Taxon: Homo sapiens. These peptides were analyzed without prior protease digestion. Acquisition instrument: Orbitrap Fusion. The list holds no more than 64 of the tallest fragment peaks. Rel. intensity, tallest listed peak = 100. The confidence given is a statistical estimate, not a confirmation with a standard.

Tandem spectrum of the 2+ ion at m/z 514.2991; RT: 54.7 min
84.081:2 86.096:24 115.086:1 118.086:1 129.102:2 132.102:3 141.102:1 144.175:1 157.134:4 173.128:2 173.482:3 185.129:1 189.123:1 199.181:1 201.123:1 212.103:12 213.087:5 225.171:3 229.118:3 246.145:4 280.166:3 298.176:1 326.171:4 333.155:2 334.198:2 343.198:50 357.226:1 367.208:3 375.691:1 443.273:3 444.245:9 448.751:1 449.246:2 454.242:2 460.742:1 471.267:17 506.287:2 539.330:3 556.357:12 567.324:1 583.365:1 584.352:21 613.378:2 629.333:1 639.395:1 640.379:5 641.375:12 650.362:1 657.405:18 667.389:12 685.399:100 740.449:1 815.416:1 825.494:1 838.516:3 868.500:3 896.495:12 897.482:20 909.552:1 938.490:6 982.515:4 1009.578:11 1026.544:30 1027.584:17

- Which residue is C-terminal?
  Residue: leucine or isoleucine (L/I).

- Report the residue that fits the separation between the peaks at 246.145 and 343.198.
  With a residue mass of 97.053, proline (P) matches the gap of 97.053.

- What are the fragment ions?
  685.399 b6, 343.198 y3, 86.096 immonium L/I, 584.352 b5, 657.405 a6, 1027.584 precursor, 471.267 b4, 556.357 a5, 896.495 b8, 212.103 int PN, 667.389 b6-H2O, 444.245 y4, 326.171 y3-NH3, 246.145 y2, 229.118 y2-NH3, 443.273 a4, 868.500 a8, 132.102 y1, 454.242 b4-NH3, 334.198 b6-H2O 2+, 173.128 int LS-CO, 448.751 b8 2+, 201.123 int LS, 567.324 b5-NH3, 357.226 b3

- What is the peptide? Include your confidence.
  - RLSNITPNI [99%]

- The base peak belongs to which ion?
  m/z 685.399 is assigned as b6, that is, the first 6 residues (RLSNIT), charge 1+.

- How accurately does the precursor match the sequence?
  With a calculated m/z of 514.2984, the error comes to +1.4 ppm.